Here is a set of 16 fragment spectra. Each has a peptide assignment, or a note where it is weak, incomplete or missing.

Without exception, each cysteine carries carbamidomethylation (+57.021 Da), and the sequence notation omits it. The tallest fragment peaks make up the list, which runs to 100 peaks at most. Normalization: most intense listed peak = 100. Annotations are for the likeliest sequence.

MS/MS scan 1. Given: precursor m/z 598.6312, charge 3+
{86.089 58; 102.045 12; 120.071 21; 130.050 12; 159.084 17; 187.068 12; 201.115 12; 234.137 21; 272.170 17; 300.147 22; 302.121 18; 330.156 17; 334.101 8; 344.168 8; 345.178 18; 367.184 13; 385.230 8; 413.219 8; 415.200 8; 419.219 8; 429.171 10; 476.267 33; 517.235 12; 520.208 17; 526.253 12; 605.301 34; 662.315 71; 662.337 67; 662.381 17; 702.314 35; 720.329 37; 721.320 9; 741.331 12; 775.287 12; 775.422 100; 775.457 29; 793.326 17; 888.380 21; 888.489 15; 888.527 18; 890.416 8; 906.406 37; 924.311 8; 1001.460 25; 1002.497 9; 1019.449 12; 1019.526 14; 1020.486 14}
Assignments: 476.267 y4; 662.337 y6 +GE; 775.422 y7 +L; 888.489 y8 +L; 605.301 b6; 720.329 b7 +D; 906.406 b8 +W; 345.178 y3-H2O; 702.314 b7-H2O; 888.380 b8-H2O; 1001.460 b9-H2O; 415.200 int DWL
Top hit: LSGEAFDWLLGEIESK (90%)
Formula: C82H124N18O27
From protein: DNA-directed RNA polymerase II subunit RPB1 (POLR2A, P24928)
Observed mass: 1792.872 Da

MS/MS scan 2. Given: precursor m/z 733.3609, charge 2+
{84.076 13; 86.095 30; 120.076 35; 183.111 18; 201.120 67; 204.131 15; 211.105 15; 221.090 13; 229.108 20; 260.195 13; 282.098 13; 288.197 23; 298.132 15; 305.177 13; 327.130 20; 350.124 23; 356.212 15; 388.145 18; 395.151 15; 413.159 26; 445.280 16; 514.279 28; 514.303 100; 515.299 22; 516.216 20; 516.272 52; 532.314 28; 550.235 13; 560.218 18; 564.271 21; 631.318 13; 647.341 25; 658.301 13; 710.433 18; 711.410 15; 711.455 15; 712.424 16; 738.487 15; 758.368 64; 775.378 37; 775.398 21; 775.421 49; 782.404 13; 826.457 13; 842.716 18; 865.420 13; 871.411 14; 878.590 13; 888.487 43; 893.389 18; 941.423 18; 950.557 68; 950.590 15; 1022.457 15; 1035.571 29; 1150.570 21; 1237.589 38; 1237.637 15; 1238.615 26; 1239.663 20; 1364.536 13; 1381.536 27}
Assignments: 260.195 y2 +IK; 445.280 y4 +GQ; 532.314 y5 +S; 647.341 y6 +D; 775.398 y7 +Q; 888.487 y8 +I; 1035.571 y9 +F; 1150.570 y10 +D; 1237.589 y11 +S; 514.303 y5-H2O; 758.368 y7-NH3; 211.105 b2-H2O; 413.159 b4-H2O; 201.120 a2; 86.095 imm. L/I
Top hit: EVSDFIQDSGQIK (99%)
Formula: C63H100N16O24
From protein: Sperm-associated antigen 7 (SPAG7, O75391)
Observed mass: 1464.707 Da

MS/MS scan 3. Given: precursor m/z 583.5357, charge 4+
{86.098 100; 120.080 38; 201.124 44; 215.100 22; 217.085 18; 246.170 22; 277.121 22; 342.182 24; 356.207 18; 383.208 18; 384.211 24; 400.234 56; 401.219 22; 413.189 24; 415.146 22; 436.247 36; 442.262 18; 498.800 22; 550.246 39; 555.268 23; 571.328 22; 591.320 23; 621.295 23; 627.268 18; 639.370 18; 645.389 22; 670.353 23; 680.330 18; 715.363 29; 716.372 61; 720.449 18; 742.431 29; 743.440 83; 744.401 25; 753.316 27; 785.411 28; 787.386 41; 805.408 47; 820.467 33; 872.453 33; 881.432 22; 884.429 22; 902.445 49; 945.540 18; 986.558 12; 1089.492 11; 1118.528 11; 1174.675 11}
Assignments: 400.234 y3 +PQR; 716.372 y6 +STQ; 902.445 y8 +GE; 785.411 b7; 383.208 y3-NH3; 884.429 y8-H2O; 86.098 imm. L/I
Top hit: ENLTDLVVDTDTLGESTQPQR (60%) or something else (40%)
Observed mass: 2330.114 Da

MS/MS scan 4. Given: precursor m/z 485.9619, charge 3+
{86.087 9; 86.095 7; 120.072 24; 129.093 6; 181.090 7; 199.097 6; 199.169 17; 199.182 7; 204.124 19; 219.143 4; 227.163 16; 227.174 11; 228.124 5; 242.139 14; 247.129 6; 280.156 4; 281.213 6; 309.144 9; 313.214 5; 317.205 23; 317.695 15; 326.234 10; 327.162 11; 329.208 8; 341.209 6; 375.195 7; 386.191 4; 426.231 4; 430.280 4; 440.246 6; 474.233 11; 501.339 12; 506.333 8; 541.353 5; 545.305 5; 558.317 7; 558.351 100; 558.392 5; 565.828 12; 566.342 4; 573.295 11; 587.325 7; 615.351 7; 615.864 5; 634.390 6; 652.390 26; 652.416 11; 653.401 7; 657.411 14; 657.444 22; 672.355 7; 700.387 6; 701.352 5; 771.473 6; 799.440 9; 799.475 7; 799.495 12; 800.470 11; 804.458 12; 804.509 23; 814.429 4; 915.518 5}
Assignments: 501.339 y5; 558.351 y6 +G; 804.509 y8 +FV; 565.828 y11 2+ +PTQ; 227.174 b2 +LL; 652.390 b6; 799.475 b7 +F; 915.518 y9-NH3; 506.333 b5-H2O; 634.390 b6-H2O; 199.182 a2; 771.473 a7; 327.162 int PTQ; 426.231 int VPTQ; 474.233 int PTQF; 86.095 imm. L/I
Top hit: LLVPTQFVGAIIGK (60%) or ILVPTQFVGAIIGK (25%)
The I/L forms fit the peaks equally well.
Observed mass: 1454.864 Da

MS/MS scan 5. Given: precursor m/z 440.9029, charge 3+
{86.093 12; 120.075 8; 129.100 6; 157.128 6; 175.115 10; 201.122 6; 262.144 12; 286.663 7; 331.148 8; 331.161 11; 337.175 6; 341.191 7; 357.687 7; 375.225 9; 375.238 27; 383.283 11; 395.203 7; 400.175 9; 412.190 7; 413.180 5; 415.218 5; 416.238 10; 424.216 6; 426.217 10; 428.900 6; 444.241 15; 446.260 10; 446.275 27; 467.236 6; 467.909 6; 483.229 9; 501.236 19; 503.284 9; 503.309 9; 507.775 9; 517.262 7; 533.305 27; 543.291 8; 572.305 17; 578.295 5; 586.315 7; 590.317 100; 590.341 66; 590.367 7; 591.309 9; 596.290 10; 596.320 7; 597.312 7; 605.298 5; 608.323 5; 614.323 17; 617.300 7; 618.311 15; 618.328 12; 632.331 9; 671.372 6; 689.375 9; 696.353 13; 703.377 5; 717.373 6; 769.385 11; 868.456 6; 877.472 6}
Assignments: 375.238 y3 +ISR; 446.275 y4 +A; 533.305 y5 +S; 590.317 y6 +G; 877.472 y9 +STV; 331.161 b4; 444.241 b5 +L; 632.331 b7 +ST; 572.305 y6-H2O; 286.663 y6-H2O 2+; 671.372 y7-H2O; 614.323 b7-H2O
Top hit: TSAALSTVGSAISR (99%)
Formula: C54H97N17O21
From protein: Tumor protein D54 (TPD52L2, O43399)
Observed mass: 1319.687 Da

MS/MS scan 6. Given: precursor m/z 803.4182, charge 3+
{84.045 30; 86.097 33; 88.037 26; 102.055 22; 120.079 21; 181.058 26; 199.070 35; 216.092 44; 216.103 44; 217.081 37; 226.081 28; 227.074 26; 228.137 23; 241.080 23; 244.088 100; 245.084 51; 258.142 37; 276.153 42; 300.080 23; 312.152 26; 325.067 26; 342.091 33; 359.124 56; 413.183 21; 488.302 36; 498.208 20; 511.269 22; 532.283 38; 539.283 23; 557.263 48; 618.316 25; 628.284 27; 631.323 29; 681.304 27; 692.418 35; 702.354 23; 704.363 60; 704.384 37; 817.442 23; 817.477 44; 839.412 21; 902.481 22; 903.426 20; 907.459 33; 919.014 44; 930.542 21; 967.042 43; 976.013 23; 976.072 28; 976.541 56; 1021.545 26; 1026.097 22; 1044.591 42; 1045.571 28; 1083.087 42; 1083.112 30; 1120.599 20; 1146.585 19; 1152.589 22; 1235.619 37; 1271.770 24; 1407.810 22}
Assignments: 276.153 y2 +EK; 488.302 y4 +LV; 704.384 y6 +SE; 817.477 y7 +L; 930.542 y8 +I; 1044.591 y9 +N; 1407.810 y12 +HLL; 919.014 y16 2+; 1083.087 y19 2+ +DVN; 244.088 b2 +NE; 359.124 b3 +D; 258.142 y2-H2O; 967.042 y17-H2O 2+; 226.081 b2-H2O; 342.091 b3-NH3; 84.045 imm. E-H2O; 86.097 imm. L/I; 88.037 imm. D; 102.055 imm. E
Top hit: NEDVNTNLTHLLNILSELVEK (99%)
Formula: C104H174N28O37
From protein: Ras GTPase-activating protein 1 (RASA1, P20936)
Observed mass: 2407.233 Da

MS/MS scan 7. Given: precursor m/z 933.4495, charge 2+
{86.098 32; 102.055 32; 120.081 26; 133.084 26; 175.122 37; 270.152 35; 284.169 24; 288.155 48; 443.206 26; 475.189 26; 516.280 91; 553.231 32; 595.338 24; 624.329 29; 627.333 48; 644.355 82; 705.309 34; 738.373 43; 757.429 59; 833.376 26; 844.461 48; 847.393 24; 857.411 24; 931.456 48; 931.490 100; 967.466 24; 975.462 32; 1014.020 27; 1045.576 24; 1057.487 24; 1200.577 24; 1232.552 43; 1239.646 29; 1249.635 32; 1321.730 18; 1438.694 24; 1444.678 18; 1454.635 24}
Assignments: 284.169 y2 +HK; 757.429 y6; 844.461 y7 +S; 931.490 y8 +S; 475.189 b4; 1454.635 b13; 102.055 a1; 120.081 imm. F
Top hit: ECGKAFNQSSTLMKHK (90%)
Formula: C78H128N24O25S2
From protein: Zinc finger protein 708 (ZNF708, P17019)
Observed mass: 1864.884 Da

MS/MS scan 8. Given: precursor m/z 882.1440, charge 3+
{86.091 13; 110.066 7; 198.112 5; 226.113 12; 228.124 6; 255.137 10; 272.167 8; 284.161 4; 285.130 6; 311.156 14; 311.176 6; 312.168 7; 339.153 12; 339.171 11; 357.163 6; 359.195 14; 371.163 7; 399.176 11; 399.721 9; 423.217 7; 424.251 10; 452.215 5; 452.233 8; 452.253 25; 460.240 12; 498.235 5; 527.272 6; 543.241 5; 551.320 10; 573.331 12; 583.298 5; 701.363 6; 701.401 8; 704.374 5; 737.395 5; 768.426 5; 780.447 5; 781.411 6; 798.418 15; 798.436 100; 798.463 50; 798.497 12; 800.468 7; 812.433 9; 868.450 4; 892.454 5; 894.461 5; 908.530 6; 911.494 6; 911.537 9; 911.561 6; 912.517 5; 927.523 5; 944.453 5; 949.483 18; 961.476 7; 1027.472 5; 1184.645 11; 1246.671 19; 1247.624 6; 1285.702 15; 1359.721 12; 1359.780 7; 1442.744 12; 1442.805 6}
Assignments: 272.167 y2 +PR; 573.331 y5 +LTS; 701.401 y6 +Q; 798.436 y7 +P; 399.721 y7 2+; 911.537 y8 +L; 1184.645 y10 +CL; 1285.702 y11 +T; 339.171 b4; 452.253 b5 +L; 551.320 b6 +V; 812.433 b8 +NF; 949.483 b9 +H; 1246.671 b12 +PSI; 1359.721 b13 +L; 780.447 y7-H2O; 781.411 y7-NH3; 1442.805 b14-H2O; 399.176 int NFH
Top hit: [-17.0265]-QGGLLVNFHPSILTCLLPQLTSPR (99%)
Formula: C120H194N32O33S
From protein: Cullin-associated NEDD8-dissociated protein 1 (CAND1, Q86VP6)
Observed mass: 2643.410 Da

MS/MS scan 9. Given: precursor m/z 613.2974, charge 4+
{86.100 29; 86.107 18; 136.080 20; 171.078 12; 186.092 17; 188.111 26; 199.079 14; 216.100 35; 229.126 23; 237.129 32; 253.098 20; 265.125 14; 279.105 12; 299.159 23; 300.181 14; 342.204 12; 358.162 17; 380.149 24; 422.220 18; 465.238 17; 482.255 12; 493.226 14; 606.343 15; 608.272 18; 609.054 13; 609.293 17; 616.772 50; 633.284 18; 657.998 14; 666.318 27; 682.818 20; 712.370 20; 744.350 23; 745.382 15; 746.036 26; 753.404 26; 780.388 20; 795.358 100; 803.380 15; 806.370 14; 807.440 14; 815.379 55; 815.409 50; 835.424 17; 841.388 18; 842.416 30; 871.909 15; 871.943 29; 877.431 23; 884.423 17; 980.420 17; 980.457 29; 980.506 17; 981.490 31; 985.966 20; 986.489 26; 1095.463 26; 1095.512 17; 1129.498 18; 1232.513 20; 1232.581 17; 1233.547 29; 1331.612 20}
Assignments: 795.358 y7; 1095.512 y10 +DGK; 1232.581 y11 +H; 1331.612 y12 +V; 666.318 y12 2+; 815.409 y15 2+ +ANI; 871.943 y16 2+ +I; 216.100 b2 +NT; 608.272 y11-NH3 2+; 803.380 b7-H2O; 609.054 p-NH3 4+; 342.204 int DLI; 380.149 int TYD; 493.226 int TYDL
Top hit: NTTYDLIANIVHDGKPSEGSYR (90%)
Formula: C106H164N30O37
From protein: Ubiquitin carboxyl-terminal hydrolase 39 (USP39, Q53GS9)
Observed mass: 2449.160 Da

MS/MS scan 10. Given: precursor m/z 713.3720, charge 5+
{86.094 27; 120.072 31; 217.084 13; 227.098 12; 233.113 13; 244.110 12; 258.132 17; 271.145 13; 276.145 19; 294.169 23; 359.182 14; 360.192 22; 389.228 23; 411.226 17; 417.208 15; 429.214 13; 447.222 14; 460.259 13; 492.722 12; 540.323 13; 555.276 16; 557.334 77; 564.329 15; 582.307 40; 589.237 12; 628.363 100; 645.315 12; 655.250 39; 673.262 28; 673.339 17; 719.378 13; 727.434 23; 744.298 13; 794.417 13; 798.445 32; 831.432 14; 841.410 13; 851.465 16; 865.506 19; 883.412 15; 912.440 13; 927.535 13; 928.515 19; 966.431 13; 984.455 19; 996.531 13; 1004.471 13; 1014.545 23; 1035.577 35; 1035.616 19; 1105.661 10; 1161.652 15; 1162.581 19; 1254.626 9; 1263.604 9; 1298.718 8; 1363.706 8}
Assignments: 557.334 y5; 628.363 y6 +A; 727.434 y7 +V; 1014.545 y10 +SEA; 928.515 y18 2+; 851.465 b7; 1035.577 b9 +LA; 996.531 y10-H2O; 360.192 int PYV; 411.226 int LAPE; 447.222 int PYVS; 673.262 int PESEET; 86.094 imm. L/I
Top hit: LKPYVSYLAPESEETPLTAAQLFSEAVAPAIEK (60%) or something else (40%)
Observed mass: 3561.824 Da

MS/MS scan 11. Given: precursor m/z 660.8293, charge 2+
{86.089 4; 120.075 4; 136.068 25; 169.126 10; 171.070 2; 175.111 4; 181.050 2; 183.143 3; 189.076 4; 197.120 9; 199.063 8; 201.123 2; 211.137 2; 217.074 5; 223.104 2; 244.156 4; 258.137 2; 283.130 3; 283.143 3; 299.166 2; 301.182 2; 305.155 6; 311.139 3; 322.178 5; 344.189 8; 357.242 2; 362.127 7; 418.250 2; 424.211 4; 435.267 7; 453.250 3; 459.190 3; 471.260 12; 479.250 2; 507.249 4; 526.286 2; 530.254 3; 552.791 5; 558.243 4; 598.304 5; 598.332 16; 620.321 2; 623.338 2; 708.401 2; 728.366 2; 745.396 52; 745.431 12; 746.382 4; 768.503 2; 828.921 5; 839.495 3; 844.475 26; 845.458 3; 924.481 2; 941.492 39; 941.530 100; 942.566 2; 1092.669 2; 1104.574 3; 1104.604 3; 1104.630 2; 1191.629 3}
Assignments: 435.267 y3 +LFR; 598.332 y4 +Y; 745.396 y5 +F; 844.475 y6 +V; 941.530 y7 +P; 471.260 y7 2+; 1104.574 y8 +Y; 552.791 y8 2+; 1191.629 y9 +S; 305.155 y2-NH3; 418.250 y3-NH3; 728.366 y5-NH3; 924.481 y7-NH3; 362.127 b3-H2O; 459.190 b4-H2O; 558.243 b5-H2O; 283.143 int FY-CO; 311.139 int FY
Top hit: ESYPVFYLFR (99%)
Formula: C66H89N13O16
From protein: Endoplasmic reticulum resident protein 29 (ERP29, P30040)
Observed mass: 1319.644 Da

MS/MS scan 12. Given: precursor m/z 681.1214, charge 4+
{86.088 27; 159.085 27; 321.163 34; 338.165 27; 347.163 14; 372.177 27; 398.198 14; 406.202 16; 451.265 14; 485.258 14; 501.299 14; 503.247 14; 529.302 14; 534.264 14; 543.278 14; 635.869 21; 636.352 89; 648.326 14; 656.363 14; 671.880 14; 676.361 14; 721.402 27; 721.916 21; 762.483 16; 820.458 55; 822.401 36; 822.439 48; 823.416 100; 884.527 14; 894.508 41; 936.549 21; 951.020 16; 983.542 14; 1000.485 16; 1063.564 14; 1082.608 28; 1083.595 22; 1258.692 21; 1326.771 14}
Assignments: 451.265 y3 +LYR; 636.352 y5 +NA; 822.439 y6 +W; 1082.608 y8 +FL; 529.302 b5; 676.361 b6 +F; 635.869 b11 2+; 820.458 b15 2+; 321.163 y2-NH3; 398.198 b4-H2O; 485.258 int LWNA
Top hit: KGETIFVERPLVAAQFLWNALYR (90%)
Formula: C129H197N33O32
From protein: Protein-lysine N-trimethyltransferase SMYD5 (SMYD5, Q6GMV2)
Observed mass: 2720.456 Da

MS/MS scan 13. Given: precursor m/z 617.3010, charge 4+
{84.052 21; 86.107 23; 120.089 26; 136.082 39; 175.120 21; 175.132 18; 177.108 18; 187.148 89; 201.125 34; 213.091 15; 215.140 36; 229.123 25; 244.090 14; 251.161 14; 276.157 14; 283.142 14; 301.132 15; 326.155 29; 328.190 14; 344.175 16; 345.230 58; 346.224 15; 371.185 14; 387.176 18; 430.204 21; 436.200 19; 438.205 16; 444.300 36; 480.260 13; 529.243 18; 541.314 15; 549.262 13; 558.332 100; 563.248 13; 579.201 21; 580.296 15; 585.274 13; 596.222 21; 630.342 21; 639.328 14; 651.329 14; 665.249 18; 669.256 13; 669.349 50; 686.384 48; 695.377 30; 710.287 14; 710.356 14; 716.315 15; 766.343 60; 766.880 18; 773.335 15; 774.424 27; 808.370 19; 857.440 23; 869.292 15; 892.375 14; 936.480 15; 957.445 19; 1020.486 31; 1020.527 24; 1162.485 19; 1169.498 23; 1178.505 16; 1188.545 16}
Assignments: 175.120 y1 +R; 345.230 y3 +AV; 444.300 y4 +V; 558.332 y5 +N; 686.384 y6 +Q; 936.480 y8 +YS; 215.140 b2 +TL; 344.175 b6 2+; 541.314 y5-NH3
Top hit: TLFSTHYHSLVEDYSQNVAVR (90%)
Formula: C110H164N30O35
From protein: DNA mismatch repair protein Msh6 (MSH6, P52701)
Observed mass: 2465.175 Da

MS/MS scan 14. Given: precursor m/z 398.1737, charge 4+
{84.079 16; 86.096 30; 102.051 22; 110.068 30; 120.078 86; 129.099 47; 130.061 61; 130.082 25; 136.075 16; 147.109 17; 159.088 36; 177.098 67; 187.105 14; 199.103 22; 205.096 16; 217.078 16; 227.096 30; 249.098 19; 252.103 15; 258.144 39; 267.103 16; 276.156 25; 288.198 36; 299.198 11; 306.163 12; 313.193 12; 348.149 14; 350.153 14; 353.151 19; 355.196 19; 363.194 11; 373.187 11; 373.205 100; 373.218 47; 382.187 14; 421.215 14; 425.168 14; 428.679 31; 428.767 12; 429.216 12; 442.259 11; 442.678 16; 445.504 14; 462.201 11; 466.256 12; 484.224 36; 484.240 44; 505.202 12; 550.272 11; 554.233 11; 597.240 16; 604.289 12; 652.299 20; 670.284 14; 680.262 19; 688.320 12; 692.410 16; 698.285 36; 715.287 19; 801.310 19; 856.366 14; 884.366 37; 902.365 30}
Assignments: 147.109 y1 +K; 276.156 y2 +E; 373.205 y3 +P; 187.105 y3 2+; 688.320 y5 +WE; 205.096 b2 +GF; 801.310 b7; 902.365 b8 +T; 258.144 y2-H2O; 355.196 y3-H2O; 484.240 y4-H2O; 884.366 b8-H2O; 442.678 b8-H2O 2+; 177.098 a2; 353.151 int HNT; 84.079 imm. K-NH3; 110.068 imm. H; 120.078 imm. F; 159.088 imm. W
Top hit: GFSEEHNTWEPEK (90%)
Formula: C70H96N18O25
From protein: Chromobox protein homolog 5 (CBX5, P45973)
Observed mass: 1588.666 Da

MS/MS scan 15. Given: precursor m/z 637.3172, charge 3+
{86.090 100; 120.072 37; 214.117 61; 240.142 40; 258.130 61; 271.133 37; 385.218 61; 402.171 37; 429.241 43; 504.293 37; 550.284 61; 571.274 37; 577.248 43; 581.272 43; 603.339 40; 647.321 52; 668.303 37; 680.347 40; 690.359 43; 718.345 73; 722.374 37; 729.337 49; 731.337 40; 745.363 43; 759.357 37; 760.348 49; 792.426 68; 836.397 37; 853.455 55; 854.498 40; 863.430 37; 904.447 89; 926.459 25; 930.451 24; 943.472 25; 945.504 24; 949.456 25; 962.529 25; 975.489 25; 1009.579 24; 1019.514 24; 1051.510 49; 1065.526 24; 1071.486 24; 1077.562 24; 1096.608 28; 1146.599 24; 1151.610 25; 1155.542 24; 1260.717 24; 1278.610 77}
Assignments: 385.218 y3 +THK; 647.321 y5 +FD; 718.345 y6 +A; 904.447 y7 +W; 1051.510 y8 +F; 1278.610 y10 +NL; 214.117 b2 +VN; 680.347 y11-H2O 2+
Top hit: VNGYVVNLFWAFDTHK (90%)
Formula: C92H128N22O23
From protein: Sortilin-related receptor (SORL1, Q92673)
Observed mass: 1908.930 Da

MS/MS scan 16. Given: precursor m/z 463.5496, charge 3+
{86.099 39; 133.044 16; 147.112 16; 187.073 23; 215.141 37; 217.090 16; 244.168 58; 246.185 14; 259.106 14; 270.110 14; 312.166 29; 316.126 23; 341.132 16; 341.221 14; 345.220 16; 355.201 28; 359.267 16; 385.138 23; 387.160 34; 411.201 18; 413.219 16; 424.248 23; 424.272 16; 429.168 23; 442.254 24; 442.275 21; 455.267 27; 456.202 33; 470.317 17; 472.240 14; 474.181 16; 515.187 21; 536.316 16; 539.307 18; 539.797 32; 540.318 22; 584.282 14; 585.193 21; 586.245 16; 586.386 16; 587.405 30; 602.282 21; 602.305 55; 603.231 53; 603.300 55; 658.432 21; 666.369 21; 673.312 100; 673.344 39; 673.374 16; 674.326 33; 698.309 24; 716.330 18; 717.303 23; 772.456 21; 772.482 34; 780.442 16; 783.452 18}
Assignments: 147.112 y1 +K; 244.168 y2 +P; 345.220 y3 +T; 442.275 y4 +P; 602.305 y5 +C; 673.344 y6 +A; 187.073 b2 +AD; 387.160 b4 +EA; 474.181 b5 +S; 603.231 b6 +E; 716.330 b7 +L; 424.248 y4-H2O; 584.282 y5-H2O; 698.309 b7-H2O; 86.099 imm. L/I; 133.044 imm. C(cam)
Top hit: ADEASELACPTPK (99%)
Formula: C57H93N15O23S
From protein: Fatty acid synthase (FASN, P49327)
Observed mass: 1387.627 Da

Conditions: Sample: Homo sapiens. Deep one-shot shotgun proteome profiling of a human induced pluripotent stem cell line using a two-meter monolithic silica C18 capillary column without prefractionation. Measurements were done in triplicate to build a customized protein database; there are no experimental groups. Digestion enzyme: trypsin. Which instrument? TripleTOF 5600.